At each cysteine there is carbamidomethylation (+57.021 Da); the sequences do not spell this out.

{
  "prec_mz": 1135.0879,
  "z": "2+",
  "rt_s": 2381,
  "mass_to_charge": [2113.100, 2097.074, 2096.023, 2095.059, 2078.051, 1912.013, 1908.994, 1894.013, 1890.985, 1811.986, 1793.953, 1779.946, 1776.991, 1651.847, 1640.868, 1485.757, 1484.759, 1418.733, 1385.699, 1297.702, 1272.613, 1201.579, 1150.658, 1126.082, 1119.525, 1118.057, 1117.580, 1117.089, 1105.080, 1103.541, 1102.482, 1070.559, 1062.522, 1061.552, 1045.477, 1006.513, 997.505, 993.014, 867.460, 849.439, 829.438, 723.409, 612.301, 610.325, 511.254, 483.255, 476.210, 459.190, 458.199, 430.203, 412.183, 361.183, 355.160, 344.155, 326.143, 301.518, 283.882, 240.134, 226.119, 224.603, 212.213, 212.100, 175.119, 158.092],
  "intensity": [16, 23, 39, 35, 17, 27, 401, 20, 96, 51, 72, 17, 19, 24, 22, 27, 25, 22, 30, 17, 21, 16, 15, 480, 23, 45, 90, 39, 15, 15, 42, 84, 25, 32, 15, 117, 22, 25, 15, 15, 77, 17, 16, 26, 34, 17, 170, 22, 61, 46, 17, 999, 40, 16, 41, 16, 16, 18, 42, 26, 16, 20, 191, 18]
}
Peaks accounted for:
175.119 y_1 +R
361.183 y_3 +GE
476.210 y_4 +N[+0.9840]
1119.525 y_10
829.438 y_16^2+
1006.513 y_19^2+ +PQE
1070.559 y_20^2+ +K
483.255 b_4
612.301 b_5 +E
867.460 b_8 +GVV
1150.658 b_11 +LAV
1793.953 b_17
1908.994 b_18 +N[+0.9840]
2095.059 b_20 +GE
158.092 y_1-NH3
344.155 y_3-NH3
458.199 y_4-H2O
459.190 y_4-NH3
1045.477 y_9-NH3
1102.482 y_10-NH3
1201.579 y_11-NH3
1272.613 y_12-NH3
1385.699 y_13-NH3
1484.759 y_14-NH3
997.505 y_19-H2O^2+
1061.552 y_20-H2O^2+
240.134 b_2-H2O
849.439 b_8-H2O
1890.985 b_18-H2O
2078.051 b_20-NH3
1126.082 parent-H2O^2+
226.119 PQ internal
355.160 PQE internal
412.183 PQEG internal
511.254 PQEGV internal
610.325 PQEGVV internal
1485.757 y_14-NH3 13C
Suggested sequence: EKPQEGVVLAVGPGRFEN[+0.9840]GER, 90%
Elemental formula: C98H157N29O33
Mass error: +5.0 ppm
Matched intensity: 82%
Bonds covered: 9 of 20
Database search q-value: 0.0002
From protein: Co-chaperonin GroES (groES, A0ABY6IA13)
Residues: 40-60
Neutral mass: 2268.161 Da
Order not shown by the fragments: P3-Q4, G6-V8, L9-V11, G12-E17, G19-E20

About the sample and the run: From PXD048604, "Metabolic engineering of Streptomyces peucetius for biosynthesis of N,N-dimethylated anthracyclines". Biological source: Streptomyces peucetius subsp. caesius. Enzymatic digestion was performed using trypsin. For these measurements the instrument was Q Exactive HF and fragmentation was done by HCD.